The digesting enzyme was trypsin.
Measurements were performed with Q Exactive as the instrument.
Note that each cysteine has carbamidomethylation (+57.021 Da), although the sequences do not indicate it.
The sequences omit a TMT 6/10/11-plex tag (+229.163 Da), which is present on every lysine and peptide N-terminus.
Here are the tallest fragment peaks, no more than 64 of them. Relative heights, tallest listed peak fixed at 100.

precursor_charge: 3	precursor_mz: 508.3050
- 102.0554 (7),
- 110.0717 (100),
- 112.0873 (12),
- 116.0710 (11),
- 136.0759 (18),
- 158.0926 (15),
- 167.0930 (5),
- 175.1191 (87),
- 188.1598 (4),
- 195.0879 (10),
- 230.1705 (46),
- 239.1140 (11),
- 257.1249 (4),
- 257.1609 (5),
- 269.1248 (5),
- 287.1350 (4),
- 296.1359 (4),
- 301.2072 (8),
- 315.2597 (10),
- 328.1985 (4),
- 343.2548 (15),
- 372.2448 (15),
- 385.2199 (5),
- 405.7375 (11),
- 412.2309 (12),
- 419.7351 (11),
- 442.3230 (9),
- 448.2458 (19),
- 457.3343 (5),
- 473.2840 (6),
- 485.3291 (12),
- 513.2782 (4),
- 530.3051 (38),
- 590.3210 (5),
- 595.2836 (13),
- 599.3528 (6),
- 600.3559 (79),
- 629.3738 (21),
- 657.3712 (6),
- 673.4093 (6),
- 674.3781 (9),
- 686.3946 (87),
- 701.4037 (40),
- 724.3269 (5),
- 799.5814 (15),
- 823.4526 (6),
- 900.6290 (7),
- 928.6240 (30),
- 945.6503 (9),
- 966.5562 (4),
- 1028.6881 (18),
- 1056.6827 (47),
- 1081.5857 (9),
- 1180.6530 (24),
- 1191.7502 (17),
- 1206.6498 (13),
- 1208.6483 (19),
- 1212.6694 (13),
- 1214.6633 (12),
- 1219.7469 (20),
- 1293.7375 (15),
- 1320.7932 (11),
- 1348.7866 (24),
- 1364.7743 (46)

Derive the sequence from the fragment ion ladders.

The precursor at m/z 508.3050, charge 3+, has a neutral mass of 1521.893 Da.

The y-ion series, read from the C-terminus, with a start of 19.018 (water plus a proton):
y1 175.1191: +156.1013 = R
y ion 595.2836: +420.1645 = residues not identified by this step
y ion 724.3269: +129.0433 = E
y ion 1081.5857: +357.2588 = K(+229.16)
y ion 1180.6530: +99.0673 = V
Interval from the last y ion to the full peptide (MH+): 342.25 = L/I with the terminal +229.16

The b-ion series, read from the N-terminus, with a start of 1.007 (one proton):
b1 343.2548: +342.2475 = L/I with the terminal +229.16
b2 442.3230: +99.0682 = V
b3 799.5814: +357.2584 = K(+229.16)
b4 928.6240: +129.0426 = E
b5 1056.6827: +128.0587 = Q
b6 1219.7469: +163.0642 = Y
b7 1348.7866: +129.0397 = E
The whole peptide (MH+ - H2O) lies 156.10 above the last b ion, matching R

Peptide matched to the spectrum: IVKEQYER, computed mass 1521.892 Da. The steps do not tell L from I, so the letters chosen there are not shown by the ladders.

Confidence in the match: 0.99
Fragment assignments: y1 = 175.12 | y4 = 595.28 | y5 = 724.33 | y6 = 1081.59 | y7 = 1180.65 | b1 = 343.25 | b2 = 442.32 | b3 = 799.58 | b4 = 928.62 | b5 = 1056.68 | b6 = 1219.75 | b7 = 1348.79 | y1-NH3 = 158.09 | y2-NH3 = 287.14 | a1 = 315.26 | a4 = 900.63 | a5 = 1028.69 | a6 = 1191.75 | a7 = 1320.79 | immonium E = 102.06 | immonium R-NH3 = 112.09 | immonium Y = 136.08 | intact tag = 230.17